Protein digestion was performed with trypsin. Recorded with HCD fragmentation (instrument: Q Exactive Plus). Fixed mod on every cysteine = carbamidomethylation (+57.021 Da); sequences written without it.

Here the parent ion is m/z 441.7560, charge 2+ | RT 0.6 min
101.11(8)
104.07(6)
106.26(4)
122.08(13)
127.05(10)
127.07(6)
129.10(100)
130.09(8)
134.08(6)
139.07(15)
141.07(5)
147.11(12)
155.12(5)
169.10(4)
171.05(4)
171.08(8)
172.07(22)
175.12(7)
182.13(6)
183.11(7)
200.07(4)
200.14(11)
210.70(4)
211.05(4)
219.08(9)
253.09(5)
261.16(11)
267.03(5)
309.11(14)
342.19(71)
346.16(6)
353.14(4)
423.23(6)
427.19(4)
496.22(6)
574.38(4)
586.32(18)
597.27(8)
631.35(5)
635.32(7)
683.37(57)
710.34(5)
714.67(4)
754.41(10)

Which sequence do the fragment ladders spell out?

The precursor is at m/z 441.7560, its charge is 2+, and its neutral mass is 881.497 Da.

y ions read from the C-terminal end; the starting point is water plus a proton (19.018):
y1 147.11: +128.09 = K
y2 261.16: +114.05 = N
y(n) 586.32: +325.16 = a stretch of undetermined residues
y(n) 683.37: +97.05 = P
y(n) 754.41: +71.04 = A
Whole peptide (MH+) minus the last y ion: 128.09 = K

Sequence with mass gaps: KAP[gap 325.16]NK.

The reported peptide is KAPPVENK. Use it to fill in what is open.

325.16: PVE, 325.164 by calculation
Its calculated mass is 881.497 Da, and the precursor gives 881.497.

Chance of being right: 99%
Explained peaks:
m/z 101.11: a1
m/z 129.10: y1-H2O
m/z 130.09: y1-NH3
m/z 147.11: y1
m/z 169.10: int. AP
m/z 182.13: b2-H2O
m/z 183.11: b2-NH3
m/z 200.14: b2
m/z 261.16: y2
m/z 342.19: y6^2+
m/z 423.23: int. PPVE
m/z 586.32: y5
m/z 683.37: y6
m/z 754.41: y7